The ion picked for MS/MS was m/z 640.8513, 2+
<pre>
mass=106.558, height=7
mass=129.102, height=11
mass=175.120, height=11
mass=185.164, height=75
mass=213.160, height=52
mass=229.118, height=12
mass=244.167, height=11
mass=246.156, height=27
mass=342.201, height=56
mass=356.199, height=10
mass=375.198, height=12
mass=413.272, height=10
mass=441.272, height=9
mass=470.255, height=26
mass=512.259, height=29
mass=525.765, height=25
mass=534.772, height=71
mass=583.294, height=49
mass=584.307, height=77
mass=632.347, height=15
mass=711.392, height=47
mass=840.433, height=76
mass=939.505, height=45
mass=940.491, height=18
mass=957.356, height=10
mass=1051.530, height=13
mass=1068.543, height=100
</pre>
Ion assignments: 175.120 [y1 +R], 246.156 [y2 +A], 375.198 [y3 +E], 512.259 [y4 +H], 583.294 [y5 +A], 711.392 [y6 +K], 356.199 [y6^2], 840.433 [y7 +E], 939.505 [y8 +V], 470.255 [y8^2], 1068.543 [y9 +E], 534.772 [y9^2], 584.307 [y10^2 +V], 213.160 [b2 +IV], 342.201 [b3 +E], 441.272 [b4 +V], 1051.530 [y9-17], 525.765 [y9-18^2], 185.164 [a2], 632.347 [precursor-17^2], 229.118 [int. VE]
Peptide call: IVEVEKAHEAR
Reliability: secure, 99%
Elemental formula: C55H93N17O18
Theoretical neutral mass: 1279.6884 Da
Matched intensity: 93%
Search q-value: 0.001
Protein: Rubrerythrin family protein (CPZ25_011190, A0A4P9C8N2)
Measured neutral mass: 1279.688 Da

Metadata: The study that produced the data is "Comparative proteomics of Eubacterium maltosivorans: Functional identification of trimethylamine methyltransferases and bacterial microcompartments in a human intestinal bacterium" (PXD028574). Sampled organism(s): Eubacterium maltosivorans. Sample details: material: cells; medium: basal medium with 2.5 g/L peptone and 2.5 g/L yeast extract; time: late exponential phase. The digestion used trypsin. Instrument used: Orbitrap Exploris 480. Fragmentation used: HCD.